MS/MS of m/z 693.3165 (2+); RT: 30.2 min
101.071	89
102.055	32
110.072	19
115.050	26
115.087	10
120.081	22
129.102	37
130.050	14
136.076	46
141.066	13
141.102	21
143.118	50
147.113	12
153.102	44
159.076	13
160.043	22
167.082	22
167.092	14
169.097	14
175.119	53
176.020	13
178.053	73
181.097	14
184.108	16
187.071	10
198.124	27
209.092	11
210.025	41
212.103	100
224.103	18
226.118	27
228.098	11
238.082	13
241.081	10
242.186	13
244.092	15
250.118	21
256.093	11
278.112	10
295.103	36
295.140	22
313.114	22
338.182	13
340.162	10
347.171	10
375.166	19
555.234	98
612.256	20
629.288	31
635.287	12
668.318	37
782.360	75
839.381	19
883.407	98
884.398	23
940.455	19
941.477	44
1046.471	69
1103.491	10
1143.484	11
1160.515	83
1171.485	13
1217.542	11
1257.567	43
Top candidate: [+57.0215]-APNYTNLGC[+57.0215]YR
How sure: 80%
Also possible: anything else (20%)
Observed mass: 1384.618 Da
Annotated peaks: 101.071 -> a1 | 136.076 -> Imm-Y | 175.119 -> y1 | 184.108 -> internal PN-CO | 198.124 -> a2 | 212.103 -> internal PN | 226.118 -> b2 | 250.118 -> internal NY-CO | 278.112 -> internal NY | 338.182 -> y2 | 340.162 -> b3 | 375.166 -> internal PNY | 555.234 -> y4 | 629.288 -> y10++ | 668.318 -> y5 | 782.360 -> y6 | 883.407 -> y7 | 1046.471 -> y8 | 1143.484 -> y9-NH3 | 1160.515 -> y9 | 1257.567 -> y10

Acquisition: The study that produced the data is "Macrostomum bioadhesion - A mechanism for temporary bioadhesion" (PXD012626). The sample material stems from Macrostomum lignano. Conditions of this sample: strain: DV1; material: adhesive footprints. Digestion enzyme: trypsin. MS instrument: Q Exactive | fragmentation: HCD.